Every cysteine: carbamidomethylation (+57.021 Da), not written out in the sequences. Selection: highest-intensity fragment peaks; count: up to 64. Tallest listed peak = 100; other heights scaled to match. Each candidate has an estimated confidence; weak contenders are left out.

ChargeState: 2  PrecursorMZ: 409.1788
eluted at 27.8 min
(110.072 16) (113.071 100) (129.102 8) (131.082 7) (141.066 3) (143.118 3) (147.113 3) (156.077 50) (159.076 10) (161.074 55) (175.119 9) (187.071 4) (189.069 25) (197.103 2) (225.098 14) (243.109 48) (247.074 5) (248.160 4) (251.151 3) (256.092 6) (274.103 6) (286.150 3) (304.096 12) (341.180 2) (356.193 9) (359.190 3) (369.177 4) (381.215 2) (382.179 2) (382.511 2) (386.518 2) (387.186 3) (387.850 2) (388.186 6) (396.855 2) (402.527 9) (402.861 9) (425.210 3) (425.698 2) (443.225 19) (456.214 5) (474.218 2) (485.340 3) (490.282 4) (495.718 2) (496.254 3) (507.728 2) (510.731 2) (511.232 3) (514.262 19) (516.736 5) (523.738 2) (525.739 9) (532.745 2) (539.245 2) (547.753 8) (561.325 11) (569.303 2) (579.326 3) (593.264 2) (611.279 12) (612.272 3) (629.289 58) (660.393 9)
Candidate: GMDASLSH 0.99
Theoretical neutral mass: 816.3436 Da; Precursor error: -0.7 ppm; Cleavages seen: 6 of 7; From protein: HAUS augmin-like complex subunit 1 (HAUS1, Q96CS2); Organism: Homo sapiens; Neutral mass: 816.343 Da; Order not fixed by the main ion series: G1-M2
Identified fragments: {"110.072": "immonium H", "131.082": "AS-CO internal", "141.066": "AS-H2O internal", "156.077": "y1", "159.076": "AS internal", "161.074": "a2", "187.071": "DA internal", "189.069": "b2", "225.098": "y2-H2O", "243.109": "y2", "247.074": "MD internal", "256.092": "DAS-H2O internal", "274.103": "DAS internal", "304.096": "b3", "356.193": "y3", "359.190": "ASLS internal", "387.186": "DASL internal", "425.210": "y4-H2O", "443.225": "y4", "496.254": "y5-H2O", "514.262": "y5", "611.279": "y6-H2O", "629.289": "y6"}

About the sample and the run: The sample analysed here came from Homo sapiens. How were the ions fragmented? By HCD.